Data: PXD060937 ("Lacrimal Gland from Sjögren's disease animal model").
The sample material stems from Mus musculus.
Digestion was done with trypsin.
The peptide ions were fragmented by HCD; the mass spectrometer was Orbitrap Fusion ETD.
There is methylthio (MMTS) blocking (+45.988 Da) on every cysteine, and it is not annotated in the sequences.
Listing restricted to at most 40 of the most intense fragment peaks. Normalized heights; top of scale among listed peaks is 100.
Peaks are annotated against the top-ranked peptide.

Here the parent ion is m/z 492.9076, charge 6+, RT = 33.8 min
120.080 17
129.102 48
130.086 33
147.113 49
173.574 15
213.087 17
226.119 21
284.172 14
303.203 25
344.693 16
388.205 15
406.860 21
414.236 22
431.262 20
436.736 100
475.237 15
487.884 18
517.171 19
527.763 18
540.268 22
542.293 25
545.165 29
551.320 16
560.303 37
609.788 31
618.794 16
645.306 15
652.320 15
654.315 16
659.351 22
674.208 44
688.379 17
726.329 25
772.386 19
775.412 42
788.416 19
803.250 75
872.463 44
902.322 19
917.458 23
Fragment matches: 120.08 [imm F]; 129.10 [y1-H2O]; 130.09 [y1-NH3]; 147.11 [y1]; 284.17 [y2]; 540.27 [y9++]; 652.32 [b6]
Possible peptides:
#1 VPGNFHVSTHSATAQPQNPDMTHTIHK (0.60)